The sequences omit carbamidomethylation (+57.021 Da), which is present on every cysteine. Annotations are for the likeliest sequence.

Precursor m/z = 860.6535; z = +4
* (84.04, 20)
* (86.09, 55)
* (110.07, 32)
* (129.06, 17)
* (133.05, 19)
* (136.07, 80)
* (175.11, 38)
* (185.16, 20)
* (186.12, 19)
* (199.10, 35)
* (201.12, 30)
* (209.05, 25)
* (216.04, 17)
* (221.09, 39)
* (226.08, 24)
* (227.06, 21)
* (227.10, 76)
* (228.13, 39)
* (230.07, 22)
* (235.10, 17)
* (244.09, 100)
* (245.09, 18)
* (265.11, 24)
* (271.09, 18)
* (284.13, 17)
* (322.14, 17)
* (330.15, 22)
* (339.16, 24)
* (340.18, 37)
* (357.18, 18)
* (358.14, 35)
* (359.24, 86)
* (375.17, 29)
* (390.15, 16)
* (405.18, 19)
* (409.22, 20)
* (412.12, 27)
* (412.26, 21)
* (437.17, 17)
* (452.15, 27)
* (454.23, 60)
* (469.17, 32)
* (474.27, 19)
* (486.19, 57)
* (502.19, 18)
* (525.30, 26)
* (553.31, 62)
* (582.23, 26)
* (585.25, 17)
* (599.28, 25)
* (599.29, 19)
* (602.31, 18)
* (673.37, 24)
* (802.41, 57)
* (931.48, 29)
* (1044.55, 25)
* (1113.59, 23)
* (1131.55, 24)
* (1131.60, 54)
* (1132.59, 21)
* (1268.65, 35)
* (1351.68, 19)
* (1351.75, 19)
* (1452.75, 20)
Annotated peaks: y(3) +IAR = 359.24, y(4) +D = 474.27, y(6) +AQ = 673.37, y(7) +E = 802.41, y(9) +LE = 1044.55, y(10) +S = 1131.55, b(3) +DQN = 358.14, b(4) +Q = 486.19, b(5) +I = 599.28, b(4)-NH3 = 469.17
Putative peptide: DQNQIPELNVYQCGTYTM(ox)HSLEEAQDIAR - very likely
Monoisotopic mass: 3438.5456 Da
Explained intensity: 20%
Precursor neutral mass: 3438.585 Da
Order not fixed by the main ion series: D1-N3, P6-H19, L21-E22, A24-Q25, I27-R29

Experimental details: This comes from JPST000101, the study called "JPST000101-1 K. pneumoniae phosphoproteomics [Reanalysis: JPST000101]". Taxonomy: Klebsiella pneumoniae. Digestion protease: trypsin. Measured on TripleTOF 5600.